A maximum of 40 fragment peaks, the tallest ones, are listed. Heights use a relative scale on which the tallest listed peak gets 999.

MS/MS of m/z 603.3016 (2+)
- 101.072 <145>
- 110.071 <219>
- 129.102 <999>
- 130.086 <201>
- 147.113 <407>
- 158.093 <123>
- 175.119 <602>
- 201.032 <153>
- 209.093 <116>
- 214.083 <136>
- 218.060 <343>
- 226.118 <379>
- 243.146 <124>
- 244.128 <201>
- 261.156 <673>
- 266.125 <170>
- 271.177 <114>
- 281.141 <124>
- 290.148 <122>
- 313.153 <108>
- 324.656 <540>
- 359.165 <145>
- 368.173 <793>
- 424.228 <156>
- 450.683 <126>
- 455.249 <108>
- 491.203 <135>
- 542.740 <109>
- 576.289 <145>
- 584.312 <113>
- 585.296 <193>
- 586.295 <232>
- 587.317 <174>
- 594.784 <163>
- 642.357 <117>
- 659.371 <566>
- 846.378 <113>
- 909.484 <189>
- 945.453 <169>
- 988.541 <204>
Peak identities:
- 129.102: y1-H2O+
- 130.086: y1-NH3+
- 147.113: y1+
- 218.060: b2+
- 243.146: y2-H2O+
- 244.128: y2-NH3+
- 261.156: y2+
- 594.784: p-NH3++
- 659.371: y6+
- 846.378: b8+
- 945.453: b9+
- 988.541: y9+
Sequence: GC[Carbamidomethyl]SNKPTTVNK
Match confidence: 0.99
Modified residues: carbamidomethylation on C2
Precursor mass error: +1.3 ppm
From protein: Protein NEDD1 (NEDD1, Q8NHV4)
Residues: 313-323
Species: Homo sapiens
Precursor neutral mass: 1204.589 Da
Residues the ladder does not order: G1-C2, S3-K5, P6-T8

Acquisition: Organism(s): Homo sapiens. Sample conditions: material: cell line; strain: A2780CP70. Digestion of the proteins employed trypsin. The peptide ions were fragmented by HCD.